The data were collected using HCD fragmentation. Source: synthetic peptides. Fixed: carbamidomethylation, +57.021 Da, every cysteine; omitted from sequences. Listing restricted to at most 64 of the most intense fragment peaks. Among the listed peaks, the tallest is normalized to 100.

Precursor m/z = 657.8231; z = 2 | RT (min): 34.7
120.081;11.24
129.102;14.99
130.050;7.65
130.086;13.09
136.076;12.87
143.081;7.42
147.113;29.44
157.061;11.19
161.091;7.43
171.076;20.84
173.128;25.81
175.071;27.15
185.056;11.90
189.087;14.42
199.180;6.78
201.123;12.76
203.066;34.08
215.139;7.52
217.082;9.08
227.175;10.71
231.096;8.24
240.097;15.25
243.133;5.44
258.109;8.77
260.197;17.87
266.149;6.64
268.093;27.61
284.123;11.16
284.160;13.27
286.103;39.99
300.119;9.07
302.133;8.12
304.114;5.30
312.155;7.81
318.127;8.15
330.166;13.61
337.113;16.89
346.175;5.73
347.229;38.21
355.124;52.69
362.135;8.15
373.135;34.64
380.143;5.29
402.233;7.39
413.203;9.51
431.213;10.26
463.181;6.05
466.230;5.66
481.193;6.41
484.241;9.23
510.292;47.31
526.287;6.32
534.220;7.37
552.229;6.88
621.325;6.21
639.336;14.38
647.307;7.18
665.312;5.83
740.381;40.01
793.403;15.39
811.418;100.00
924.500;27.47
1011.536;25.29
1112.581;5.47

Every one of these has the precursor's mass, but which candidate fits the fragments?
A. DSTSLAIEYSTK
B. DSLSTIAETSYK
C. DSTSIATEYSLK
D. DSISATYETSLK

C.

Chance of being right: 0.99
What each peak is: 147.113: y1 | 260.197: y2 | 347.229: y3 | 510.292: y4 | 639.336: y5 | 740.381: y6 | 811.418: y7 | 924.500: y8 | 1011.536: y9 | 1112.581: y10 | 203.066: b2 | 304.114: b3 | 129.102: y1-H2O | 130.086: y1-NH3 | 621.325: y5-H2O | 793.403: y7-H2O | 185.056: b2-H2O | 286.103: b3-H2O | 373.135: b4-H2O | 175.071: a2 | 161.091: int ST-CO | 171.076: int ST-H2O | 173.128: int SI-CO | 189.087: int ST | 201.123: int SI | 231.096: int TE | 284.123: int ATE-H2O | 302.133: int ATE | 362.135: int EYS-H2O | 380.143: int EYS | 481.193: int TEYS | 136.076: Imm-Y